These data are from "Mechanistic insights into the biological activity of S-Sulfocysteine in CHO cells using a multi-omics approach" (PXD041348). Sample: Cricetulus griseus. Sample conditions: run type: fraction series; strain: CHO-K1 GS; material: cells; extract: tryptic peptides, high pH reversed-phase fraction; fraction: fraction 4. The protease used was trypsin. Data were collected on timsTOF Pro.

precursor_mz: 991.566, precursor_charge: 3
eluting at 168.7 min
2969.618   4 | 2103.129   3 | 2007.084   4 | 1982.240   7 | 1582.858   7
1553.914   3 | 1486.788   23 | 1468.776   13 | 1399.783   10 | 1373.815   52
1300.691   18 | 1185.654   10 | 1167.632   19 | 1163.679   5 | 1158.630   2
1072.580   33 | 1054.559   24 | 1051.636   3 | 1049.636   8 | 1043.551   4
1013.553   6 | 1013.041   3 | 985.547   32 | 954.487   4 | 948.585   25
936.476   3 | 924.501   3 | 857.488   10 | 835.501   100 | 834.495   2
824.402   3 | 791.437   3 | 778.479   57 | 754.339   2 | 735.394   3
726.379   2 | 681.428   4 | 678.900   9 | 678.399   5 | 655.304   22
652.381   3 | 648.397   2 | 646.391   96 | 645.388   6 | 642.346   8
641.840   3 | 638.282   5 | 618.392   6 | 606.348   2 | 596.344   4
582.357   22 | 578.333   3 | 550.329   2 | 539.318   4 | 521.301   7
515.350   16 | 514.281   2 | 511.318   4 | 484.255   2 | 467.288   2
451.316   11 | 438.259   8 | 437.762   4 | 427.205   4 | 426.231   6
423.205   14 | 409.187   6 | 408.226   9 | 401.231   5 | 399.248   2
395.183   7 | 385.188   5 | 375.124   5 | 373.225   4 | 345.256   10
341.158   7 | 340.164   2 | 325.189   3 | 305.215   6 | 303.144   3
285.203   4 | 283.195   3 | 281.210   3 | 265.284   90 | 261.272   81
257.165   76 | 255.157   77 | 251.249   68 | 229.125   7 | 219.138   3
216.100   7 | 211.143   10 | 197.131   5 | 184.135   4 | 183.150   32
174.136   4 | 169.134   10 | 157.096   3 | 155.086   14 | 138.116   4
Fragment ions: 451.316 y1, 582.357 y2, 681.428 y3, 778.479 y4, 835.501 y5, 948.585 y6, 1049.636 y7, 1163.679 y8, 1373.815 y10, 515.350 b2, 646.391 b3, 857.488 b5, 985.547 b6, 1072.580 b7, 1185.654 b8, 1300.691 b9, 1486.788 b11, 678.399 y10-H2O^2+, 678.900 y10-NH3^2+, 1054.559 b7-H2O, 1468.776 b11-H2O, 1582.858 b12-NH3, 2007.084 b16-H2O, 618.392 a3, 183.150 int(LP-CO), 211.143 int(LP), 325.189 int(PLN), 340.164 int(PNQ), 385.188 int(GPVM), 426.231 int(PLNT), 539.318 int(PLNTL), 596.344 int(PLNTLG), 655.304 int(PNQSID), 305.215 whole tag
Assignment: (tmtpro)-PLMPNQSIDVSLPLNTLGPVMK(tmtpro) - 99%
Mods: a TMTpro tag on the N-terminus and a TMTpro tag on K22
Neutral mass: 2971.676 Da